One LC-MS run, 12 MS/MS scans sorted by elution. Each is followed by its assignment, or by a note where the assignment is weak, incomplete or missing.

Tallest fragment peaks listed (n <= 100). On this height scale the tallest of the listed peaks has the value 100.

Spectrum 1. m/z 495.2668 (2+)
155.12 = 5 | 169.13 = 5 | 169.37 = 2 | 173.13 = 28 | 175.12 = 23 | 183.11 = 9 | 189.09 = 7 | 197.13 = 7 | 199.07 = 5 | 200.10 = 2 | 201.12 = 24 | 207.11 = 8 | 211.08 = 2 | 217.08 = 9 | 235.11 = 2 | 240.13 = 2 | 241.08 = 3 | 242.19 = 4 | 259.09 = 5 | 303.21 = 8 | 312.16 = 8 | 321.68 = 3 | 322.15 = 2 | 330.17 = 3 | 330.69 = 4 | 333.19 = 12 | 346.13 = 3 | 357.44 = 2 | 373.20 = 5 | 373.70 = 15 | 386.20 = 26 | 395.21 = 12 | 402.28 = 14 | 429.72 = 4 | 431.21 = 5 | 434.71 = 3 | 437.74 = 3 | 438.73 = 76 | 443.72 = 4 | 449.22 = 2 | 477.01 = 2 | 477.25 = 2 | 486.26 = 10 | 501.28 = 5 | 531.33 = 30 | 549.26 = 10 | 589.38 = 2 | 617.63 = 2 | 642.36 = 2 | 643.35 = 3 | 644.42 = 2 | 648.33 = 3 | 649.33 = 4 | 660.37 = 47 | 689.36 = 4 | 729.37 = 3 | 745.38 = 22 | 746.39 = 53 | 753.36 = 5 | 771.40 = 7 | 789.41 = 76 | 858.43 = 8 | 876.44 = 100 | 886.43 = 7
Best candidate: LSEEEVKR [0.99]
Stretches of unproven order: none
Assigned peaks: 175.12 is y1+, 303.21 is y2+, 402.28 is y3+, 531.33 is y4+, 660.37 is y5+, 330.69 is y5++, 789.41 is y6+, 395.21 is y6++, 876.44 is y7+, 438.73 is y7++, 201.12 is b2+, 330.17 is b3+, 642.36 is y5-H2O+, 643.35 is y5-NH3+, 321.68 is y5-H2O++, 771.40 is y6-H2O+, 386.20 is y6-H2O++, 858.43 is y7-H2O+, 429.72 is y7-H2O++, 183.11 is b2-H2O+, 312.16 is b3-H2O+, 173.13 is a2+, 486.26 is p-H2O++, 189.09 is internal SE-CO, 199.07 is internal SE-H2O, 217.08 is internal SE, 241.08 is internal EE-H2O, 259.09 is internal EE, 346.13 is internal SEE

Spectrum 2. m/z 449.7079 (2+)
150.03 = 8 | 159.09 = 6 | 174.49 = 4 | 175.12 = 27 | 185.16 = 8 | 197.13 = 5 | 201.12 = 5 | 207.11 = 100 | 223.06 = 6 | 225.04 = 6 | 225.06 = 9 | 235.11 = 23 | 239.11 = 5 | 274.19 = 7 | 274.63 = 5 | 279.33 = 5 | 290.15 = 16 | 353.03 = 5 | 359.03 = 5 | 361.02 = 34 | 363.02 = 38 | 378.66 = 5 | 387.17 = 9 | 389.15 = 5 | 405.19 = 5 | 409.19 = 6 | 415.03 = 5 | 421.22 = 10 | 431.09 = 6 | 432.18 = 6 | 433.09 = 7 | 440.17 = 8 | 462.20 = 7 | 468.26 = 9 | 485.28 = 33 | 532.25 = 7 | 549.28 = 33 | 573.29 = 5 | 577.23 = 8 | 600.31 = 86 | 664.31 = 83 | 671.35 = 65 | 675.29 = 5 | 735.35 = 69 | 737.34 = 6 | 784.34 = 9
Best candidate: YADQM(+15.99)VR [0.99]
Stretches of unproven order: none
Assigned peaks: 175.12 is y1+, 274.19 is y2+, 421.22 is y3+, 549.28 is y4+, 664.31 is y5+, 735.35 is y6+, 235.11 is b2+, 485.28 is y4-CH4SO+, 532.25 is y4-NH3+, 600.31 is y5-CH4SO+, 671.35 is y6-CH4SO+, 207.11 is a2+

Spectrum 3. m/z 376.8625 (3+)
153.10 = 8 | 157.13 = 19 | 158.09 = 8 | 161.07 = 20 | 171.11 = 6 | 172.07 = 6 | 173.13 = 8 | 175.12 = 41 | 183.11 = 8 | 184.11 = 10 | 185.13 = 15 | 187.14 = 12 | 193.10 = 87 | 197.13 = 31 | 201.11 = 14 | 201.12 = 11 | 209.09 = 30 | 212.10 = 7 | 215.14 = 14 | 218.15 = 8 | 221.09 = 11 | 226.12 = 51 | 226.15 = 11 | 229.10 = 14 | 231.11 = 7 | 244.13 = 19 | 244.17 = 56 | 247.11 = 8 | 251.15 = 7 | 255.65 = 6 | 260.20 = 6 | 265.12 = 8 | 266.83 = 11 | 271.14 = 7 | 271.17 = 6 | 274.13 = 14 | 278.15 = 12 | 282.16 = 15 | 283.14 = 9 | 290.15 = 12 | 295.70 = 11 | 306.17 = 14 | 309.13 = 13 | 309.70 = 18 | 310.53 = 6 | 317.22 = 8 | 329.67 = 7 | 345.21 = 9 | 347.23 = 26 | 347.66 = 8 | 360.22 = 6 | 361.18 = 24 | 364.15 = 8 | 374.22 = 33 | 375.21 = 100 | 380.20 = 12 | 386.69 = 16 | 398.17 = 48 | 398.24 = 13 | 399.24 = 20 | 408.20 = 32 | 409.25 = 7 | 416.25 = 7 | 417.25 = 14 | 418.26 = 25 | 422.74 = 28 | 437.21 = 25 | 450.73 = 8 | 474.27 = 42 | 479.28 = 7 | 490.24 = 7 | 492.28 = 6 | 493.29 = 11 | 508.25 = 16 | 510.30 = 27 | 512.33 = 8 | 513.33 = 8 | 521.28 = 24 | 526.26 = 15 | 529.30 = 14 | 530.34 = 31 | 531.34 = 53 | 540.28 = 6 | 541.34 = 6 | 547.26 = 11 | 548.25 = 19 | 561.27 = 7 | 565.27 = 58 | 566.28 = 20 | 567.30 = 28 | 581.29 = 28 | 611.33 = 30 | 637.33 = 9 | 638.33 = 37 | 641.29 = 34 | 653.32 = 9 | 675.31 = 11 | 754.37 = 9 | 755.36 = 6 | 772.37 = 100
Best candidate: IDKPNADPMK [0.99]
Stretches of unproven order: M9-K10
Assigned peaks: 278.15 is y2+, 375.21 is y3+, 490.24 is y4+, 561.27 is y5+, 675.31 is y6+, 772.37 is y7+, 386.69 is y7++, 450.73 is y8++, 508.25 is y9++, 754.37 is b7+, 201.12 is a2+

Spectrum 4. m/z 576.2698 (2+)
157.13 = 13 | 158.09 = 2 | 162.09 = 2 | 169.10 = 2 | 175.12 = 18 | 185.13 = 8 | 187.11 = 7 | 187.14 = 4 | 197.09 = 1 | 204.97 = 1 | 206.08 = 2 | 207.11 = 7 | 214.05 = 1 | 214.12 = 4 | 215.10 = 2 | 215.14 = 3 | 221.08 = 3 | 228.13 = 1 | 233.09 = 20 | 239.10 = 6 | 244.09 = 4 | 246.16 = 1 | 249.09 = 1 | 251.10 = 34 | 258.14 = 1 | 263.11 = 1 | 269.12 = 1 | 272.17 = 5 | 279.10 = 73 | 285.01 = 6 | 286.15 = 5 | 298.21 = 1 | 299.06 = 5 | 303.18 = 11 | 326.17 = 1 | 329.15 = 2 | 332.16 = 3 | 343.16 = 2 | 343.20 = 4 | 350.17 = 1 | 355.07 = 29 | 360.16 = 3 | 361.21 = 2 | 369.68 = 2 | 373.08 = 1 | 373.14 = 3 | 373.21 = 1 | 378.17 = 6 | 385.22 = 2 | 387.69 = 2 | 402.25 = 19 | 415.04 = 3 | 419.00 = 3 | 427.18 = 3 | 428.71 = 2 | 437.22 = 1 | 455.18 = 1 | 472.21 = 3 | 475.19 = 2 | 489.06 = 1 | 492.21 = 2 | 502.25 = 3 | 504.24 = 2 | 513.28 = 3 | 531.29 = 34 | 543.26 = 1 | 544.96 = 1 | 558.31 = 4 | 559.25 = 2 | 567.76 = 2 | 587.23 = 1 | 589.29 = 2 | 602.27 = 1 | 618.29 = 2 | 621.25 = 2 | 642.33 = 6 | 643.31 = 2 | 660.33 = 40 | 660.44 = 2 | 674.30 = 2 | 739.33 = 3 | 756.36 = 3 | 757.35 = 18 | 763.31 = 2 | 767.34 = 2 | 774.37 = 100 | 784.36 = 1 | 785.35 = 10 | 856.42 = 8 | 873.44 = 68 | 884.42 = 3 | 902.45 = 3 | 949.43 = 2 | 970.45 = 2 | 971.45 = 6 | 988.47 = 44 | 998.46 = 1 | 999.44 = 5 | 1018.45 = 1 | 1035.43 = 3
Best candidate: YDVNEEVQR [0.99]
Stretches of unproven order: none
Assigned peaks: 175.12 is y1+, 303.18 is y2+, 402.25 is y3+, 531.29 is y4+, 660.33 is y5+, 774.37 is y6+, 387.69 is y6++, 873.44 is y7+, 437.22 is y7++, 988.47 is y8+, 279.10 is b2+, 378.17 is b3+, 492.21 is b4+, 621.25 is b5+, 158.09 is y1-NH3+, 286.15 is y2-NH3+, 385.22 is y3-NH3+, 513.28 is y4-H2O+, 642.33 is y5-H2O+, 756.36 is y6-H2O+, 757.35 is y6-NH3+, 856.42 is y7-NH3+, 428.71 is y7-NH3++, 970.45 is y8-H2O+, 971.45 is y8-NH3+, 360.16 is b3-H2O+, 475.19 is b4-NH3+, 251.10 is a2+, 350.17 is a3+, 567.76 is p-NH3++, 187.11 is internal DV-CO, 214.12 is internal VN, 215.10 is internal DV, 228.13 is internal VQ, 244.09 is internal NE, 329.15 is internal DVN, 343.16 is internal VNE, 373.14 is internal NEE, 472.21 is internal VNEE

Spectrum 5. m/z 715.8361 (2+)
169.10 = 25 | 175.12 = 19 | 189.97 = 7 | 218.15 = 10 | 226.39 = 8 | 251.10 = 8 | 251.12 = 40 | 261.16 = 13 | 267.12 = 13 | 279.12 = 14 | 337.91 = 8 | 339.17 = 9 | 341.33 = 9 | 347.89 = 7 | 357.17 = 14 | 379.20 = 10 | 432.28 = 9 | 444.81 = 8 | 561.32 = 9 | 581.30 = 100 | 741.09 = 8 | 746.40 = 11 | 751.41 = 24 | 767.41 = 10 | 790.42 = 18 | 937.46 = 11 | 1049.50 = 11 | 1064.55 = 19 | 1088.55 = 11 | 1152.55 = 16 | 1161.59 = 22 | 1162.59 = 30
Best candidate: MFSQM(+15.99)TQETLAK [0.99]
Stretches of unproven order: M1-F2, S3-Q4, T6-Q7, T9-L10, A11-K12
Assigned peaks: 218.15 is y2+, 432.28 is y4+, 561.32 is y5+, 790.42 is y7+, 937.46 is y8+, 1152.55 is y10+, 279.12 is b2+, 1088.55 is y10-CH4SO+, 251.12 is a2+

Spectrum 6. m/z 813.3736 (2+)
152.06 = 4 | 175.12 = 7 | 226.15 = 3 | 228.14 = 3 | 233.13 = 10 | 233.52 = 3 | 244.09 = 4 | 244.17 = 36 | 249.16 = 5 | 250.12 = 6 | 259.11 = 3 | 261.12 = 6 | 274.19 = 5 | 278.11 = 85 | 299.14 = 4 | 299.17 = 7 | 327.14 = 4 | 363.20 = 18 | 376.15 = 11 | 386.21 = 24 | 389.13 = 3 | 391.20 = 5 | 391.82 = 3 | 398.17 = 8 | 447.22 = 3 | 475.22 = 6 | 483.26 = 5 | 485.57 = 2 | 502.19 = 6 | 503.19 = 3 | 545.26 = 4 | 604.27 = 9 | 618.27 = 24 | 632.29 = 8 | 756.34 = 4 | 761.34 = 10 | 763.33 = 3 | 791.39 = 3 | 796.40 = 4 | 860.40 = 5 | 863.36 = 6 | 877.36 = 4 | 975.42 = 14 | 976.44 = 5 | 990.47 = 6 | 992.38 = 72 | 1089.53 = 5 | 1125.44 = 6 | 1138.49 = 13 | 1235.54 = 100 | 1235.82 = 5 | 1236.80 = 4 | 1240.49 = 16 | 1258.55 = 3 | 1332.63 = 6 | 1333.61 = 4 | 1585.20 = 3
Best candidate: GGYIPYDVESGEDPK [0.99]
Stretches of unproven order: P5-Y6, E12-D13, P14-K15
Assigned peaks: 244.17 is y2+, 545.26 is y5+, 632.29 is y6+, 761.34 is y7+, 860.40 is y8+, 975.42 is y9+, 1235.54 is y11+, 618.27 is y11++, 756.34 is y13++, 278.11 is b3+, 391.20 is b4+, 1138.49 is b11+, 226.15 is y2-H2O+, 976.44 is b9-H2O+, 250.12 is a3+, 363.20 is a4+, 233.13 is internal PY-CO, 261.12 is internal PY, 376.15 is internal PYD, 475.22 is internal PYDV

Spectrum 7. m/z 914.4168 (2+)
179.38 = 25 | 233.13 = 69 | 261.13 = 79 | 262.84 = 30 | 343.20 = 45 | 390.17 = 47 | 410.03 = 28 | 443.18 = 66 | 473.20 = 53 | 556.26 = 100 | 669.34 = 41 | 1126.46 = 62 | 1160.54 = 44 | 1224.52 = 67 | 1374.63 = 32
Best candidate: M(+15.99)IETIVETDDELM(+15.99)EK [0.60]
Assigned peaks: 1224.52 is y10+, 261.13 is b2+, 390.17 is b3+, 1160.54 is y10-CH4SO+, 473.20 is b4-H2O+, 233.13 is a2+

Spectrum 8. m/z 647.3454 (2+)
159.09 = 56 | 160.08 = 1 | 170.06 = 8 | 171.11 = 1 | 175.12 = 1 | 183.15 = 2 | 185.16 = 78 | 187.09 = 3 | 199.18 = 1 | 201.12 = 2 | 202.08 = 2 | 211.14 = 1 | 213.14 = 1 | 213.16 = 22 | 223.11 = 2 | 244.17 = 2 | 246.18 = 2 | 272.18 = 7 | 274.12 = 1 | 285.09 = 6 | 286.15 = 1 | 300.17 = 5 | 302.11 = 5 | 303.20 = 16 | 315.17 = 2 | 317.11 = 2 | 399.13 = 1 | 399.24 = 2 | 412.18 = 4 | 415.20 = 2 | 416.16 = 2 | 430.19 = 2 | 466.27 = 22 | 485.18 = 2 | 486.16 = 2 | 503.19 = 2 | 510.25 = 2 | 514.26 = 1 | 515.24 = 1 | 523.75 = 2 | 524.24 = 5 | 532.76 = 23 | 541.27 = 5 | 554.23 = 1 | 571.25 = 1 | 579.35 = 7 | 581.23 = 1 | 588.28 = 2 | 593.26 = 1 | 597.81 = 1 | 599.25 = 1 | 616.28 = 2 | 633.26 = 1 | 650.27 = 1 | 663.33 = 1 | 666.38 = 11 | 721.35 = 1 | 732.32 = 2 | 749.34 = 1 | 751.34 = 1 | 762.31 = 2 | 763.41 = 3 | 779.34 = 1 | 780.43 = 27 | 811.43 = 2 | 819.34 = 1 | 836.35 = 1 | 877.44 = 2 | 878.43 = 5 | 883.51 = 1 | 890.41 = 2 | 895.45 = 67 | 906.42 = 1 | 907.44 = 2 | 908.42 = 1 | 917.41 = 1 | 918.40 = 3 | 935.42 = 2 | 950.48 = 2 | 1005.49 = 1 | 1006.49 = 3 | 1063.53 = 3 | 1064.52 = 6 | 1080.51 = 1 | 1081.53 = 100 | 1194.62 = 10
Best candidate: VLWDNSLYGVK [0.99]
Stretches of unproven order: V10-K11
Assigned peaks: 246.18 is y2+, 303.20 is y3+, 466.27 is y4+, 579.35 is y5+, 666.38 is y6+, 780.43 is y7+, 895.45 is y8+, 1081.53 is y9+, 541.27 is y9++, 1194.62 is y10+, 597.81 is y10++, 213.16 is b2+, 399.24 is b3+, 514.26 is b4+, 877.44 is y8-H2O+, 878.43 is y8-NH3+, 532.76 is y9-NH3++, 185.16 is a2+, 201.12 is internal SL, 272.18 is internal LW-CO, 274.12 is internal WD-CO, 300.17 is internal LW, 302.11 is internal WD, 315.17 is internal NSL, 317.11 is internal DNS, 415.20 is internal LWD, 416.16 is internal WDN, 430.19 is internal DNSL, 503.19 is internal WDNS, 159.09 is immonium W

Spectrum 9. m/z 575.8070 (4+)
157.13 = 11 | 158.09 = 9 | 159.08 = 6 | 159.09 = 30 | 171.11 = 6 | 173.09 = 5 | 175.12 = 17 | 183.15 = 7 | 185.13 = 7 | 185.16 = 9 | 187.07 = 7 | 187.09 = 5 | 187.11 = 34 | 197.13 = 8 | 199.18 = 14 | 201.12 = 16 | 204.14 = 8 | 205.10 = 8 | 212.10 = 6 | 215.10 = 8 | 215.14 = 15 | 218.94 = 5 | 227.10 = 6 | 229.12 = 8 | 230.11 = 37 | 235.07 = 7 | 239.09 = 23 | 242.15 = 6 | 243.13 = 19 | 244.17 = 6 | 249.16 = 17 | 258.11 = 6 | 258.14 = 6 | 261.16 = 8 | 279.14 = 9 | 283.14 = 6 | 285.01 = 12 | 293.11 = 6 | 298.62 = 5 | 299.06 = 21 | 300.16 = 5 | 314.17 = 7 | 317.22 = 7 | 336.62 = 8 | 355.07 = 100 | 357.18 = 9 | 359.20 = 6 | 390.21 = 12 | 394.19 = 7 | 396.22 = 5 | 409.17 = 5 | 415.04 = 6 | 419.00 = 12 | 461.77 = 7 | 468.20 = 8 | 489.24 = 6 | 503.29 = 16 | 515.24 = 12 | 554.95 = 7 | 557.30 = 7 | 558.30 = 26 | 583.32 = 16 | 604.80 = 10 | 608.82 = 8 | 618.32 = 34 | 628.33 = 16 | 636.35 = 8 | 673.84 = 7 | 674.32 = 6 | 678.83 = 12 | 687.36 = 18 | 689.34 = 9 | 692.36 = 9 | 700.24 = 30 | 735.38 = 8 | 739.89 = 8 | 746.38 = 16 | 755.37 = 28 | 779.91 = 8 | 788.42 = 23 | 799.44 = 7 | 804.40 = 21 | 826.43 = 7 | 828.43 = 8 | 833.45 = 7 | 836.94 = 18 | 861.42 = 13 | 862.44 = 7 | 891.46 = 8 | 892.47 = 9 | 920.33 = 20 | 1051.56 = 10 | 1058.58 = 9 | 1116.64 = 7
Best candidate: LEASNLPPNAELAFHIHELGK [0.99]
Stretches of unproven order: L1-E2, S4-N5, N9-L12, A13-F14, H15-I16, H17-E18, G20-K21
Assigned peaks: 204.14 is y2+, 317.22 is y3+, 583.32 is y5+, 833.45 is y7+, 1051.56 is y9+, 739.89 is y13++, 788.42 is y14++, 836.94 is y15++, 558.30 is y15+++, 243.13 is b2+, 314.17 is b3+, 515.24 is b5+, 628.33 is b6+, 187.11 is y2-NH3+, 779.91 is y14-NH3++, 828.43 is y15-NH3++, 215.14 is a2+, 300.16 is internal ELG
Probably co-isolated: ADAVYPGYGFLSENPK (3+, m/z 576.61): 187.07 is b2+, 244.17 is y2+, 258.11 is b3+, 357.18 is b4+, 687.36 is y6+, 891.46 is y8+

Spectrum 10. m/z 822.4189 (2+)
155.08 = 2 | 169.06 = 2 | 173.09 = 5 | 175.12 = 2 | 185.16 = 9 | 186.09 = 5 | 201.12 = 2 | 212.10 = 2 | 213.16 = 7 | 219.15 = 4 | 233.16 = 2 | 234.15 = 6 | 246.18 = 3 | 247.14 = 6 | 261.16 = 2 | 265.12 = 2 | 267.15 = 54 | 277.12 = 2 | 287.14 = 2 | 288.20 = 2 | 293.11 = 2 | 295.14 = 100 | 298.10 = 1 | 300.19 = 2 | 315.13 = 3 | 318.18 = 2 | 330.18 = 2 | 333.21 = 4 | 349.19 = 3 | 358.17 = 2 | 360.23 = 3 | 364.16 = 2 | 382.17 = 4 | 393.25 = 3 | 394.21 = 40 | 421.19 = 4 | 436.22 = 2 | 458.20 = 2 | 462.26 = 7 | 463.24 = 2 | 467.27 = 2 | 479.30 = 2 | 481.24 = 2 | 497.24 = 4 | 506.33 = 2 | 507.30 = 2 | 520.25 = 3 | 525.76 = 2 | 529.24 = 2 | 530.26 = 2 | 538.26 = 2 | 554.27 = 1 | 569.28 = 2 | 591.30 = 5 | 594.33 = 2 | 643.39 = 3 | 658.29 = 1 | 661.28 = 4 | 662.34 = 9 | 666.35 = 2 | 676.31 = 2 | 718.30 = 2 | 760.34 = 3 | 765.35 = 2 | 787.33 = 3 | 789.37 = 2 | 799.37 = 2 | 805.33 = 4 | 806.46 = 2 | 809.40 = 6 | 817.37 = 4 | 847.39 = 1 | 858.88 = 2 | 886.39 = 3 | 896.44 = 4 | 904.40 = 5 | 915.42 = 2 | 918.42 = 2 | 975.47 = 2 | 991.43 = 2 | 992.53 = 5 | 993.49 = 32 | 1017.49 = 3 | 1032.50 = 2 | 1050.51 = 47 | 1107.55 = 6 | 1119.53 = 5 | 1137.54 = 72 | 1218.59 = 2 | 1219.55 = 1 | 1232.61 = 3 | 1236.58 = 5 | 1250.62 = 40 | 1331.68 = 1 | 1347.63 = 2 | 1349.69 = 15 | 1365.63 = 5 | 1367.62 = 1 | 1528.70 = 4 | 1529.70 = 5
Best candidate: FFVLSGPSFAEEVSK [0.99]
Stretches of unproven order: S14-K15
Assigned peaks: 234.15 is y2+, 333.21 is y3+, 462.26 is y4+, 591.30 is y5+, 662.34 is y6+, 809.40 is y7+, 896.44 is y8+, 993.49 is y9+, 497.24 is y9++, 1050.51 is y10+, 525.76 is y10++, 1137.54 is y11+, 569.28 is y11++, 1250.62 is y12+, 1349.69 is y13+, 295.14 is b2+, 394.21 is b3+, 507.30 is b4+, 594.33 is b5+, 975.47 is y9-H2O+, 1032.50 is y10-H2O+, 1119.53 is y11-H2O+, 1232.61 is y12-H2O+, 1331.68 is y13-H2O+, 666.35 is y13-H2O++, 267.15 is a2+, 479.30 is a4+, 155.08 is internal GP, 185.16 is internal VL-CO, 201.12 is internal LS, 213.16 is internal VL, 219.15 is internal FV-CO, 247.14 is internal FV, 300.19 is internal VLS, 360.23 is internal FVL, 661.28 is internal PSFAEE

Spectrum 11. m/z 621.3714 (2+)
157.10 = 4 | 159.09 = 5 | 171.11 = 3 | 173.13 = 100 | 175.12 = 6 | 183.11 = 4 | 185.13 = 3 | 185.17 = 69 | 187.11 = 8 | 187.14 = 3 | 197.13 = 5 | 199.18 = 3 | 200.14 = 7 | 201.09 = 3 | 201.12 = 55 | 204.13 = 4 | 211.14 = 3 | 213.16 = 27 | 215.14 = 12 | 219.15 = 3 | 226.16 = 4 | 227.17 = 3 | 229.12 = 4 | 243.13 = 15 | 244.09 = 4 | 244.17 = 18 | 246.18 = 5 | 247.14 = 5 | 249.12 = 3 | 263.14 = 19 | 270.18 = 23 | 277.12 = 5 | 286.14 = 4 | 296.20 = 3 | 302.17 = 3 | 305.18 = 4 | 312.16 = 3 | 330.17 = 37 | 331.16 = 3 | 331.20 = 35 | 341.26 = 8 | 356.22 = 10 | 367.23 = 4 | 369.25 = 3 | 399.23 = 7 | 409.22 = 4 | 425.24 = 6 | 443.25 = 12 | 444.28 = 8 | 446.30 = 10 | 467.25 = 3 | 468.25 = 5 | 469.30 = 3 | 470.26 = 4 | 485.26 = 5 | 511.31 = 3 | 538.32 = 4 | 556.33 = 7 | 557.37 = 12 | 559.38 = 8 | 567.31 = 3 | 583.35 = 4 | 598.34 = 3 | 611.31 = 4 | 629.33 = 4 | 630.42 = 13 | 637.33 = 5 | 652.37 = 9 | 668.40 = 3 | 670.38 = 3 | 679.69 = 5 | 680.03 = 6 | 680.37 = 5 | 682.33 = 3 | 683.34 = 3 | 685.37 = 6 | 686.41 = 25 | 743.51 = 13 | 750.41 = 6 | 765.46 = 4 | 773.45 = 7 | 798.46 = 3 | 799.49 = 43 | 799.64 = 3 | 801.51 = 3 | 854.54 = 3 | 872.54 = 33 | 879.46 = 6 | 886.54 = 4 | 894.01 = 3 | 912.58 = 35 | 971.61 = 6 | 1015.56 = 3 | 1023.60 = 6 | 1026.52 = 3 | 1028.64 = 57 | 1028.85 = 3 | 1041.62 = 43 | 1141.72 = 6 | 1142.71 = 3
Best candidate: SLEILELISPK [0.99]
Stretches of unproven order: S1-L2, P10-K11
Assigned peaks: 244.17 is y2+, 331.20 is y3+, 444.28 is y4+, 557.37 is y5+, 686.41 is y6+, 799.49 is y7+, 912.58 is y8+, 1041.62 is y9+, 201.12 is b2+, 330.17 is b3+, 443.25 is b4+, 556.33 is b5+, 685.37 is b6+, 798.46 is b7+, 226.16 is y2-H2O+, 270.18 is y5-H2O++, 668.40 is y6-H2O+, 1023.60 is y9-H2O+, 183.11 is b2-H2O+, 312.16 is b3-H2O+, 425.24 is b4-H2O+, 538.32 is b5-H2O+, 173.13 is a2+, 302.17 is a3+, 199.18 is internal IL-CO, 215.14 is internal LE-CO, 227.17 is internal IL, 243.13 is internal LE, 356.22 is internal LEI, 469.30 is internal LEIL, 485.26 is internal EILE
Probably co-isolated: VLGVELALSIVK (2+, m/z 620.90): 213.16 is b2+, 246.18 is y2+, 369.25 is b4+, 446.30 is y4+, 559.38 is y5+, 630.42 is y6+, 743.51 is y7+, 872.54 is y8+, 971.61 is y9+, 1028.64 is y10+, 1141.72 is y11+

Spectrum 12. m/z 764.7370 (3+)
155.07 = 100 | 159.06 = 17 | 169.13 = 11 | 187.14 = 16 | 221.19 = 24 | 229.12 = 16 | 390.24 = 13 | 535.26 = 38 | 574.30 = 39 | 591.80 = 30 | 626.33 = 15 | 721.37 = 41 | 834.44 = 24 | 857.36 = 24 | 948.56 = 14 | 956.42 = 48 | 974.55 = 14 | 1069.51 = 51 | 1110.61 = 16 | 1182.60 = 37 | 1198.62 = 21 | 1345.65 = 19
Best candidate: REPTDEEVLLYILFPMQAK [0.90]
Stretches of unproven order: R1-E7, P15-K19
Assigned peaks: 574.30 is y5+, 721.37 is y6+, 834.44 is y7+, 1110.61 is y9+, 857.36 is b7+, 956.42 is b8+, 1069.51 is b9+, 535.26 is b9++, 1182.60 is b10+, 591.80 is b10++, 1345.65 is b11+, 229.12 is internal EV, 390.24 is internal LLY

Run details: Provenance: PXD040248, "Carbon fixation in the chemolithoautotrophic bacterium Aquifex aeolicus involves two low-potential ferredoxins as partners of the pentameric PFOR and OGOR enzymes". Derived from Aquifex aeolicus. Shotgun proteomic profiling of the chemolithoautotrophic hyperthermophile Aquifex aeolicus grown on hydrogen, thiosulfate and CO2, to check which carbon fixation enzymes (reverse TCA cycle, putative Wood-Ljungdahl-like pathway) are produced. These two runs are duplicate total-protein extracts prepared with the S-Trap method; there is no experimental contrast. The sample: strain: VF5; material: cells; medium: SME mineral medium with thiosulfate under H2/CO2; time: late exponential phase; extract: total protein extract (5% SDS), S-Trap digestion. Cleavage enzyme: trypsin. The fragmentation method was HCD, and the measurements were made on Q Exactive.